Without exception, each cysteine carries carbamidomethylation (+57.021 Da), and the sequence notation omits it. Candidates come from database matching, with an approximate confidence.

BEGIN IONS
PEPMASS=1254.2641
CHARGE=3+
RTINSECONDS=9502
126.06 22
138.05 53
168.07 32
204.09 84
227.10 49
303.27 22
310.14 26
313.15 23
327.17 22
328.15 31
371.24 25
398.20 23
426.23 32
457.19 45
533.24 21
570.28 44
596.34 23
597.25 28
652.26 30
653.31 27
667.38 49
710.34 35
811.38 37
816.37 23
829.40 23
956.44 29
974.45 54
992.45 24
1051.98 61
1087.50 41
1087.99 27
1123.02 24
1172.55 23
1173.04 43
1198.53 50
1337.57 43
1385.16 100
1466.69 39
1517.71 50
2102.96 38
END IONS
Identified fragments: 652.26 [y5]; 1198.53 [y11]; 2102.96 [y19]; 1051.98 [y19++]; 1087.50 [y20++]; 1123.02 [y21++]; 1172.55 [y22++]; 1385.16 [y26++]; 1466.69 [y27++]; 829.40 [b8]; 992.45 [b9]; 597.25 [b6-H2O]; 710.34 [b7-H2O]; 811.38 [b8-H2O]; 974.45 [b9-H2O]; 227.10 [internal PE]; 310.14 [internal TPE-H2O]; 313.15 [internal PTN]; 328.15 [internal TPE]; 426.23 [internal PTNI]; 457.19 [internal PETE]; 570.28 [internal PETEL]; 596.34 [internal PTNIVA]; 1173.04 [y22++ isotope]
Ranking:
1) GTPETELTYPTNIVAAPLAEEEHVSSATSITECDK - toss-up
Precursor neutral mass: 3759.770 Da

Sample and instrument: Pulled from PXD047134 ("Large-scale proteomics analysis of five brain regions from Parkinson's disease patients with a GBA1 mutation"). Species: Homo sapiens. The sample: material: brain tissue; clinical group: idiopathic Parkinson's disease. The digest was prepared with trypsin. Fragmentation by HCD; spectra measured on Q Exactive HF.